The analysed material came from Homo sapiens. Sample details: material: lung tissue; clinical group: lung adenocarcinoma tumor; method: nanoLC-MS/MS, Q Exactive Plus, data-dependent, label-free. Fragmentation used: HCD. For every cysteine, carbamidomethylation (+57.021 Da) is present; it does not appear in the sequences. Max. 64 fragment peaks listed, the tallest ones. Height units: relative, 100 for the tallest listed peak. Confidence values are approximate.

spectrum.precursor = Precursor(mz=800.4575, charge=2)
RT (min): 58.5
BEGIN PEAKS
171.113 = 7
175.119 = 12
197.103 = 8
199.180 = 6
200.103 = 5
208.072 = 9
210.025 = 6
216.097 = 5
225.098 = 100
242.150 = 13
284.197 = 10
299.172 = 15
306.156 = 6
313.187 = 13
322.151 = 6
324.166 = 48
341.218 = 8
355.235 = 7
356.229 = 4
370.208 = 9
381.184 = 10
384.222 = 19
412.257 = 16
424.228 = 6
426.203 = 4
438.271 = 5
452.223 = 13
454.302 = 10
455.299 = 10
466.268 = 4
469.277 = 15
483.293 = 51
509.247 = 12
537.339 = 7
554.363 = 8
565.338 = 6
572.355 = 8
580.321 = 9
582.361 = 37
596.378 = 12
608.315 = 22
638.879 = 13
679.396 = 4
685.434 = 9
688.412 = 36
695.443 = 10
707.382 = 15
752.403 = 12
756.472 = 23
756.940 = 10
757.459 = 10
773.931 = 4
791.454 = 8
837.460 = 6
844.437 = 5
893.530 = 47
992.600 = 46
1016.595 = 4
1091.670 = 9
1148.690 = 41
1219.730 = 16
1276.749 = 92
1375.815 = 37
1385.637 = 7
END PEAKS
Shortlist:
#1 SHVGAGVVHAINAIVR (confidence 0.99)
Monoisotopic mass: 1598.9005 Da; Error: -0.0 ppm; Protein: Collagen alpha-2(VI) chain (COL6A2, P12110); Location: 915-930; Species: Homo sapiens; Order not fixed by the main ion series: N12-V15
Ion assignments:
BEGIN PEAKS
171.113 = 7 "?"
175.119 = 12 "y(1)"
197.103 = 8 "a(2)"
199.180 = 6 "?"
200.103 = 5 "?"
208.072 = 9 "?"
210.025 = 6 "?"
216.097 = 5 "?"
225.098 = 100 "b(2)"
242.150 = 13 "?"
284.197 = 10 "int(AIV)"
299.172 = 15 "int(AIN)"
306.156 = 6 "b(3)-18"
313.187 = 13 "?"
322.151 = 6 "?"
324.166 = 48 "b(3)"
341.218 = 8 "?"
355.235 = 7 "?"
356.229 = 4 "?"
370.208 = 9 "int(AINA)"
381.184 = 10 "b(4)"
384.222 = 19 "?"
412.257 = 16 "int(INAI)"
424.228 = 6 "a(5)"
426.203 = 4 "?"
438.271 = 5 "?"
452.223 = 13 "b(5)"
454.302 = 10 "?"
455.299 = 10 "?"
466.268 = 4 "?"
469.277 = 15 "?"
483.293 = 51 "?"
509.247 = 12 "b(6)"
537.339 = 7 "?"
554.363 = 8 "?"
565.338 = 6 "?"
572.355 = 8 "y(5)"
580.321 = 9 "a(7)"
582.361 = 37 "?"
596.378 = 12 "?"
608.315 = 22 "b(7)"
638.879 = 13 "y(13)^2"
679.396 = 4 "?"
685.434 = 9 "y(6)"
688.412 = 36 "y(14)^2"
695.443 = 10 "?"
707.382 = 15 "b(8)"
752.403 = 12 "?"
756.472 = 23 "y(7)"
756.940 = 10 "y(15)^2"
757.459 = 10 "?"
773.931 = 4 "?"
791.454 = 8 "parent-18^2"
837.460 = 6 "?"
844.437 = 5 "b(9)"
893.530 = 47 "y(8)"
992.600 = 46 "y(9)"
1016.595 = 4 "?"
1091.670 = 9 "y(10)"
1148.690 = 41 "y(11)"
1219.730 = 16 "y(12)"
1276.749 = 92 "y(13)"
1375.815 = 37 "y(14)"
1385.637 = 7 "?"
END PEAKS